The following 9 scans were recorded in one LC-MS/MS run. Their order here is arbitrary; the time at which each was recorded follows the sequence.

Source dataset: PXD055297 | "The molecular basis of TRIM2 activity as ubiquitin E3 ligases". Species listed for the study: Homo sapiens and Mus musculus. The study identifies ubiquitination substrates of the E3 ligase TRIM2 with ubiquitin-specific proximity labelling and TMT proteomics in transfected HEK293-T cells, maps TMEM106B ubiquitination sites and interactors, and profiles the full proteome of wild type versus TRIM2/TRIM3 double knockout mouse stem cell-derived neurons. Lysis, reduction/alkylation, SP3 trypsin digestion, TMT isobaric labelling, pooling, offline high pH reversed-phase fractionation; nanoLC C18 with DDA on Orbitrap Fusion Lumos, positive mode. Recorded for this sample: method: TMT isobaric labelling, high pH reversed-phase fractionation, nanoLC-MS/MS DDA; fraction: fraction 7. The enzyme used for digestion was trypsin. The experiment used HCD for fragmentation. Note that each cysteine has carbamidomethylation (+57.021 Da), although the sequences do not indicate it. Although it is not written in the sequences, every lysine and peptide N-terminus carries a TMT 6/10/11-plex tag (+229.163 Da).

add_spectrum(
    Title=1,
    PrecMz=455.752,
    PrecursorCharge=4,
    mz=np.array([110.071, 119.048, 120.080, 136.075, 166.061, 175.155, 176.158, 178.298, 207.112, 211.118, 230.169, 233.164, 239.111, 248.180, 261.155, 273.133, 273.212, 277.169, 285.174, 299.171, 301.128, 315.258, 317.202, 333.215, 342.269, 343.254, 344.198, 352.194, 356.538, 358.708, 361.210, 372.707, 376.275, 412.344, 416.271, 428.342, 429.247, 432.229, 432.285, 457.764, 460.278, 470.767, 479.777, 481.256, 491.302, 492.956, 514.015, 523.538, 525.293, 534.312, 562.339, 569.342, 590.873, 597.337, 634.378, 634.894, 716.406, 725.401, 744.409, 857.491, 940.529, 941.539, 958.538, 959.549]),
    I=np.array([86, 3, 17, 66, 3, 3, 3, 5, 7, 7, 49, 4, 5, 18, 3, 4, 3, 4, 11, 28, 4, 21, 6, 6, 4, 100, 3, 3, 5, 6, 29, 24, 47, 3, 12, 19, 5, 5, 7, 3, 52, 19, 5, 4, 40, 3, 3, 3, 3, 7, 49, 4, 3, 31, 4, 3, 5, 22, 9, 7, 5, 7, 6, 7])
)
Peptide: MVHFLTHYADK
Conf.: high
Annotated peaks:
- immonium H, 110.071
- immonium Y, 136.075
- b2, 460.278
- intact tag, 230.169
- y3, 562.339
- y1, 376.275
- y2, 491.302
- b3, 597.337
- b1, 361.210
- b3^2, 299.171
- b4^2, 372.707
- y4, 725.401
- b6-H2O^2, 470.767
- immonium F, 120.080
- b4, 744.409
- b5, 857.491
- a2, 432.285
- TH-CO internal, 211.118
- b6+i, 959.549
- b6, 958.538
- a1, 333.215
- b6-H2O, 940.529
- TH internal, 239.111
- b5^2, 429.247
- b6^2, 479.777
- a4, 716.406
- a3, 569.342
- HY internal, 301.128
- HY-CO internal, 273.133
Eluted at 60.0 min

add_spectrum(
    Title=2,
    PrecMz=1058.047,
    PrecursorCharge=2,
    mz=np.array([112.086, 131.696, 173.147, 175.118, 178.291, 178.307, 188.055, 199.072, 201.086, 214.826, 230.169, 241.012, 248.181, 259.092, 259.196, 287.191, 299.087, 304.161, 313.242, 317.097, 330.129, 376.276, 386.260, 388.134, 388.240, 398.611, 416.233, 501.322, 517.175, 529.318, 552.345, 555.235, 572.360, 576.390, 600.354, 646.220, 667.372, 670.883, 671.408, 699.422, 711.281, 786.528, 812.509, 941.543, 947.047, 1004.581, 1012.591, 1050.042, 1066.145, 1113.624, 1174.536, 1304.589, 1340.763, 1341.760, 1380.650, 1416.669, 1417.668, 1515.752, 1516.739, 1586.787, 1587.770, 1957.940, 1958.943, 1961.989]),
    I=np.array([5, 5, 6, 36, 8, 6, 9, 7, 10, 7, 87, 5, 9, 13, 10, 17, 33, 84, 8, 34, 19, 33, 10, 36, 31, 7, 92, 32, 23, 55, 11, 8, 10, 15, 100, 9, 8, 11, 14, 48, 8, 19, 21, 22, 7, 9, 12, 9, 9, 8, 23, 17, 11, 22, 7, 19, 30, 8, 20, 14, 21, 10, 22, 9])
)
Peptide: GEIAVLEATVQNNQDER
Conf.: high
Annotated peaks:
- b4, 600.354
- b2, 416.233
- intact tag, 230.169
- y2, 304.161
- b3, 529.318
- b5, 699.422
- y1, 175.118
- a3, 501.322
- a2, 388.240
- y12+i, 1417.668
- y10, 1174.536
- b7, 941.543
- b6, 812.509
- y12, 1416.669
- b1, 287.191
- y14, 1586.787
- b8, 1012.591
- b11, 1340.763
- a4, 572.360
- EA internal, 201.086
- a1, 259.196
- y13, 1515.752
- b9, 1113.624
- immonium R-NH3, 112.086
Eluted at 71.2 min

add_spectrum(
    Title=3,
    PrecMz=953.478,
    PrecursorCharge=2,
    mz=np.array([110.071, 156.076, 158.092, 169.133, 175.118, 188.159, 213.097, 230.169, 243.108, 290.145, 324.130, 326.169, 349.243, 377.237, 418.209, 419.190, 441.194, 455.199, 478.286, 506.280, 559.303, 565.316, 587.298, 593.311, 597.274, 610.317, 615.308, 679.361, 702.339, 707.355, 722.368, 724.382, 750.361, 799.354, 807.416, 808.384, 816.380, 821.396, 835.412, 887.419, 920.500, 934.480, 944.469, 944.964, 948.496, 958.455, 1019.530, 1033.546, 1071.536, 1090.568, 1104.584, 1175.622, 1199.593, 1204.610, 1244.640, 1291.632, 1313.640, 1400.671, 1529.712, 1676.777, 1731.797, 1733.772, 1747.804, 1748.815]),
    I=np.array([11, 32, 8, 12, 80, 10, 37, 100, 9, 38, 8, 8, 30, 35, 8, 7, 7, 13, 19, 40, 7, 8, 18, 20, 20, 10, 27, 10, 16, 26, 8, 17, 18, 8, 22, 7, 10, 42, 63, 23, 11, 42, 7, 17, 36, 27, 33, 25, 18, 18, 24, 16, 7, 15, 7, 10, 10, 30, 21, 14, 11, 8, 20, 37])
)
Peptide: FESNQLAANSPVEDR
Conf.: high
Annotated peaks:
- intact tag, 230.169
- y1, 175.118
- b5, 835.412
- b2, 506.280
- y2, 290.145
- b6, 948.496
- b1, 377.237
- b7, 1019.530
- a1, 349.243
- y13, 1400.671
- y9, 958.455
- y5, 615.308
- b4, 707.355
- y8, 887.419
- a5, 807.416
- y14, 1529.712
- b3, 593.311
- a2, 478.286
- y10, 1071.536
- b8, 1090.568
- prec-NH3^2, 944.964
- y6, 702.339
- b9, 1204.610
- a6, 920.500
- a4, 679.361
- y7, 816.380
- y12, 1313.640
- b10, 1291.632
- NQ internal, 243.108
- a3, 565.316
- y7-NH3, 799.354
- PVE internal, 326.169
- y1-NH3, 158.092
- prec-H2O^2, 944.469
- PVED internal, 441.194
- y11, 1199.593
- y3, 419.190
Eluted at 50.2 min

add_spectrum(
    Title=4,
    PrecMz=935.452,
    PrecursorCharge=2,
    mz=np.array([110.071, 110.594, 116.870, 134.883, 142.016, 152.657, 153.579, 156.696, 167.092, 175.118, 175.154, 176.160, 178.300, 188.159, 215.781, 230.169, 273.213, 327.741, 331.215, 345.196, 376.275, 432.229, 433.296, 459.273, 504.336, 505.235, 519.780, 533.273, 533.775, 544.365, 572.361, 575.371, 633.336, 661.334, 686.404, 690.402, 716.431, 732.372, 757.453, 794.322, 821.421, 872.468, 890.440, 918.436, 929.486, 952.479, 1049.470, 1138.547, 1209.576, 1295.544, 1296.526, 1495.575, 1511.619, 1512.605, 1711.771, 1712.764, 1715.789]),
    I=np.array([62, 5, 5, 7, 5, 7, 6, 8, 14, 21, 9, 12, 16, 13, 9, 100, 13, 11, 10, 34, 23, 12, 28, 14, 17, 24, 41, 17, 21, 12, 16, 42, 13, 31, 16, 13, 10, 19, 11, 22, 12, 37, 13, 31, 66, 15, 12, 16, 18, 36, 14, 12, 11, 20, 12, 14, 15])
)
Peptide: DSTQAGEMMDAAGK
Conf.: fairly high
Annotated peaks:
- intact tag, 230.169
- y4, 575.371
- b10, 1295.544
- b1, 345.196
- b4, 661.334
- b7, 918.436
- y2, 433.296
- y1, 376.275
- b5, 732.372
- y10, 1209.576
- y3, 504.336
- b3, 533.273
- y9, 1138.547
- y7, 952.479
- a4, 633.336
- a7, 890.440
- y5, 690.402
- b8, 1049.470
- b2, 432.229
Eluted at 47.9 min

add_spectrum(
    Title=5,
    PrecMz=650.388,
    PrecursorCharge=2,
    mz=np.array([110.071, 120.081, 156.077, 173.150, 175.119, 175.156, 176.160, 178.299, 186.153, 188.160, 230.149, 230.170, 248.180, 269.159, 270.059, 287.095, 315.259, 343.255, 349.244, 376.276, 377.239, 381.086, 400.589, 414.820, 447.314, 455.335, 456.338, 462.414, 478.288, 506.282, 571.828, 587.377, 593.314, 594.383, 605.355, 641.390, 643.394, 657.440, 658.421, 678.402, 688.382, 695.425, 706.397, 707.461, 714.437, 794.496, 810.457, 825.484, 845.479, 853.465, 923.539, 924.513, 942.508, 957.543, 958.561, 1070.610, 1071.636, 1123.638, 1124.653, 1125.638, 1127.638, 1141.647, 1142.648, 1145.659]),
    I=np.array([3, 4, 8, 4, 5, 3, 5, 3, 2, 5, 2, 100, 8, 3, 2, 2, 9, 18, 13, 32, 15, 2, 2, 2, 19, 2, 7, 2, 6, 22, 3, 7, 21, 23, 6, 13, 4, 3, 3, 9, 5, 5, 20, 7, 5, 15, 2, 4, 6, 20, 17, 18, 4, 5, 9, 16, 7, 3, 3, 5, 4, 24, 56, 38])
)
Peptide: FESLFAK
Conf.: high
Annotated peaks:
- intact tag, 230.170
- y1, 376.276
- y3, 594.383
- b2, 506.282
- b3, 593.314
- b5, 853.465
- b4, 706.397
- y2, 447.314
- y6, 923.539
- y5, 794.496
- b1, 377.239
- a1, 349.244
- prec-H2O^2, 641.390
- a4, 678.402
- y4, 707.461
- a2, 478.288
- b4-H2O, 688.382
- immonium F, 120.081
Eluted at 82.3 min

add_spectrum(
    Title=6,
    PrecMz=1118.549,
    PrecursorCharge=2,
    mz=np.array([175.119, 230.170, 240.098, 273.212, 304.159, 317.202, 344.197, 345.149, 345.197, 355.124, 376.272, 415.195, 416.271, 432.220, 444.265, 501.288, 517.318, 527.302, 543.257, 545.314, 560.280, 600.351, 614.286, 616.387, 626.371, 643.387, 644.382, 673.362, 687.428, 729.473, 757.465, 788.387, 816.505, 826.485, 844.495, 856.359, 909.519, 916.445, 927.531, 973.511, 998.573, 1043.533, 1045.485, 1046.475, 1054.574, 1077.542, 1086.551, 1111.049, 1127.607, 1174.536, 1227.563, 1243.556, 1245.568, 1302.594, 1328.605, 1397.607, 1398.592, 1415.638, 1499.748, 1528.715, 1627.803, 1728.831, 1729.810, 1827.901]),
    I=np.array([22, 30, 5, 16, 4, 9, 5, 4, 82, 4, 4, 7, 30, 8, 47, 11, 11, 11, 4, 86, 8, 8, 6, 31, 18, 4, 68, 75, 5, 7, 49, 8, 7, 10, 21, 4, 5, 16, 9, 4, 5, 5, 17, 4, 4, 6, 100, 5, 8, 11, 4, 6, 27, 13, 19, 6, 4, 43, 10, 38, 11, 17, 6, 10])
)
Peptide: DVTVLSM(ox)AEEQDLQQER
Conf.: high
Annotated peaks:
- prec-CH4SO^2, 1086.551
- b3, 545.314
- b1, 345.197
- y5, 673.362
- b4, 644.382
- b5, 757.465
- b2, 444.265
- y12-CH4SO, 1415.638
- y13-CH4SO, 1528.715
- a4, 616.387
- intact tag, 230.170
- a2, 416.271
- y10, 1245.568
- y1, 175.119
- b6, 844.495
- y11-CH4SO, 1328.605
- b4-H2O, 626.371
- y15-CH4SO, 1728.831
- y8, 1045.485
- y7, 916.445
- y9, 1174.536
- a3, 517.318
- b3-H2O, 527.302
- y16-CH4SO, 1827.901
- b6-H2O, 826.485
- b12-CH4SO, 1499.748
- b7-CH4SO, 927.531
- a1, 317.202
- y3, 432.220
- y6, 788.387
- y4, 560.280
- b9-CH4SO, 1127.607
- a6, 816.505
- y3-NH3, 415.195
- a5, 729.473
- y10-H2O^2, 614.286
- b8-CH4SO, 998.573
- y2, 304.159
- y10-H2O, 1227.563
- y4-NH3, 543.257
Eluted at 60.2 min

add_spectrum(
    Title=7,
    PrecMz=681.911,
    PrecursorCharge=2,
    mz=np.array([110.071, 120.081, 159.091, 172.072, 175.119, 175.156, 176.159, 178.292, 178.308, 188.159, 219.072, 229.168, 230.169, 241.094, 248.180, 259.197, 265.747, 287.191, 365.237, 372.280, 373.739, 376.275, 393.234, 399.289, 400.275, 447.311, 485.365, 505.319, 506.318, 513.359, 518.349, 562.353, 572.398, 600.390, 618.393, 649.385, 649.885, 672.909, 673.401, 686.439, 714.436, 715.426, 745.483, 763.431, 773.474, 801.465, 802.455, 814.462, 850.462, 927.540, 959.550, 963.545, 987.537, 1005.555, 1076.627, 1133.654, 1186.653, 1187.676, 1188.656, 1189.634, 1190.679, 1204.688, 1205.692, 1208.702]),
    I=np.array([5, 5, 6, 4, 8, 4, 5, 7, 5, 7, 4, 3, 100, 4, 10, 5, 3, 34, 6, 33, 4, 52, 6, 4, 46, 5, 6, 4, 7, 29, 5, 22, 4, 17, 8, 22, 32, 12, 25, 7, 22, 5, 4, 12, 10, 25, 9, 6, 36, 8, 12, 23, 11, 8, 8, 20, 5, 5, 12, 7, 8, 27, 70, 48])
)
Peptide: GILSNSWK
Conf.: high
Annotated peaks:
- intact tag, 230.169
- y1, 376.275
- b2, 400.275
- y5, 850.462
- b1, 287.191
- a2, 372.280
- b3, 513.359
- b6, 801.465
- prec-NH3^2, 673.401
- y6, 963.545
- y2, 562.353
- y3, 649.385
- b5, 714.436
- b4, 600.390
- y4, 763.431
- prec-H2O^2, 672.909
- a7, 959.550
- b7, 987.537
- a6, 773.474
- y7, 1076.627
- a5, 686.439
- a3, 485.365
- immonium W, 159.091
- a1, 259.197
- a4, 572.398
Eluted at 64.5 min

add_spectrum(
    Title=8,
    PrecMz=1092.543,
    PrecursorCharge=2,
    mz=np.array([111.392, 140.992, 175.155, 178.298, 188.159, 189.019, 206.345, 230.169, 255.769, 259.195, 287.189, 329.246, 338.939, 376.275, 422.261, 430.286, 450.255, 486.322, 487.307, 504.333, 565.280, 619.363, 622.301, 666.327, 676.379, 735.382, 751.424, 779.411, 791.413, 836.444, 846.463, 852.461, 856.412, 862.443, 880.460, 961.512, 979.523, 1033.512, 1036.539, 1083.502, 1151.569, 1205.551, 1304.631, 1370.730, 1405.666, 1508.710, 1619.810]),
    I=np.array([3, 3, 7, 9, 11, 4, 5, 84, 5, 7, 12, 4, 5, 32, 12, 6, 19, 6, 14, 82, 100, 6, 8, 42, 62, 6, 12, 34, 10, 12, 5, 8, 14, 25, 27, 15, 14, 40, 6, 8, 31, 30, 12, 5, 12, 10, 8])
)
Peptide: GYDTLTVGDGGQDGDQK
Conf.: high
Annotated peaks:
- b3, 565.280
- intact tag, 230.169
- y2, 504.333
- y4, 676.379
- b4, 666.327
- y8, 1033.512
- b5, 779.411
- y1, 376.275
- b9, 1151.569
- y10, 1205.551
- b6, 880.460
- b6-H2O, 862.443
- b2, 450.255
- b7-H2O, 961.512
- y2-NH3, 487.307
- b7, 979.523
- y12, 1405.666
- y11, 1304.631
- b1, 287.189
- a2, 422.261
- b13, 1508.710
- y5, 791.413
- y14, 1619.810
- a6, 852.461
- a1, 259.195
- y2-H2O, 486.322
- b8, 1036.539
- y3, 619.363
Eluted at 48.4 min

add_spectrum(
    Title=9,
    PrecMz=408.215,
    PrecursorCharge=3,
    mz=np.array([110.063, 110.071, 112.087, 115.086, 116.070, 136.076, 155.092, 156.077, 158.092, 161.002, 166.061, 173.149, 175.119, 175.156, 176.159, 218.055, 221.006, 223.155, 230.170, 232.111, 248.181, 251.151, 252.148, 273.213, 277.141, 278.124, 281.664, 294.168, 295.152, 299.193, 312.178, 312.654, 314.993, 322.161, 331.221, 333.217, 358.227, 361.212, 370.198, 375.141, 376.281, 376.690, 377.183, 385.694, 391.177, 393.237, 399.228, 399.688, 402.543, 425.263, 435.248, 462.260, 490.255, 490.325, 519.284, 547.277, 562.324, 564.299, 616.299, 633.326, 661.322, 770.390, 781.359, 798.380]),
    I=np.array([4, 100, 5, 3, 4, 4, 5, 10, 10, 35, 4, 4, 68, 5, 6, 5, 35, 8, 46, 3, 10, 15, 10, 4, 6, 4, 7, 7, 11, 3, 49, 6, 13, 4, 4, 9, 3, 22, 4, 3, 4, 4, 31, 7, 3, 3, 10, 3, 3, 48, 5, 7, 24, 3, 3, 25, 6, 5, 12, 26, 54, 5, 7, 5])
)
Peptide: MEGNHLHR
Conf.: high
Annotated peaks:
- immonium H, 110.071
- y1, 175.119
- b4, 661.322
- y2, 312.178
- y3, 425.263
- intact tag, 230.170
- a4, 633.326
- b3, 547.277
- b2, 490.255
- b1, 361.212
- HL internal, 251.151
- y2-NH3, 295.152
- y1-NH3, 158.092
- a1, 333.217
- HL-CO internal, 223.155
- y2-H2O, 294.168
- b5-NH3, 781.359
- y4^2, 281.664
- a2, 462.260
- y4, 562.324
- b5, 798.380
- immonium R-NH3, 112.087
- b5-NH3^2, 391.177
- a3, 519.284
- b5^2, 399.688
- prec-NH3^3, 402.543
Eluted at 16.4 min